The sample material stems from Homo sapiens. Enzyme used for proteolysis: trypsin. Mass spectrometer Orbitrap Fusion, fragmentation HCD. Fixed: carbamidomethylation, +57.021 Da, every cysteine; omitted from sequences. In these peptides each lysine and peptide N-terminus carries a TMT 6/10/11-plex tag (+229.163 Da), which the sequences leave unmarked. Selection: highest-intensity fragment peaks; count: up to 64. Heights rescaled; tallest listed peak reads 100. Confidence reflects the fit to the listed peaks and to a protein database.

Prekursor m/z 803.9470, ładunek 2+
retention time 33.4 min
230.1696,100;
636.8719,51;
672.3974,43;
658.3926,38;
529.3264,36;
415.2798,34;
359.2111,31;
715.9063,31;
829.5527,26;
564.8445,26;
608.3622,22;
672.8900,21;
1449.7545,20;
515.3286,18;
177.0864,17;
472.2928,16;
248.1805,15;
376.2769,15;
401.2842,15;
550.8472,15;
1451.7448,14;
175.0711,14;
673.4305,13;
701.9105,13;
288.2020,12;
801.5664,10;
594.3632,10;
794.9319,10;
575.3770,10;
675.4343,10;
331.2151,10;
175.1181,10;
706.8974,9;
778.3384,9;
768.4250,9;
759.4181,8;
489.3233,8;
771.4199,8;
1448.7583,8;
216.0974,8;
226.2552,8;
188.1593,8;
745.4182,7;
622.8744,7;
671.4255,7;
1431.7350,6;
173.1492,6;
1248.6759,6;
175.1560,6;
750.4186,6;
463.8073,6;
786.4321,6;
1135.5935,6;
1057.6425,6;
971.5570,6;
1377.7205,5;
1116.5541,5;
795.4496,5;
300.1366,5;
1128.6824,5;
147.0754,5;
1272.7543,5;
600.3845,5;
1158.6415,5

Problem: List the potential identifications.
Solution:
1. ELKPMASGASSA (0.99)

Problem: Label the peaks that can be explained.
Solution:
230.1696 whole tag
636.8719 b8++
672.3974 b9++
359.2111 b1+
715.9063 b10++
829.5527 b3+
564.8445 b6++
608.3622 b7++
177.0864 y2+
472.2928 b2+
801.5664 a3+
794.9319 precursor-H2O++
331.2151 a1+
706.8974 b10-H2O++
778.3384 y9+
759.4181 b11++
216.0974 int ASG
1248.6759 y11+
750.4186 b11-H2O++
1135.5935 y10+
1057.6425 b5+
300.1366 int PMA
1128.6824 b6+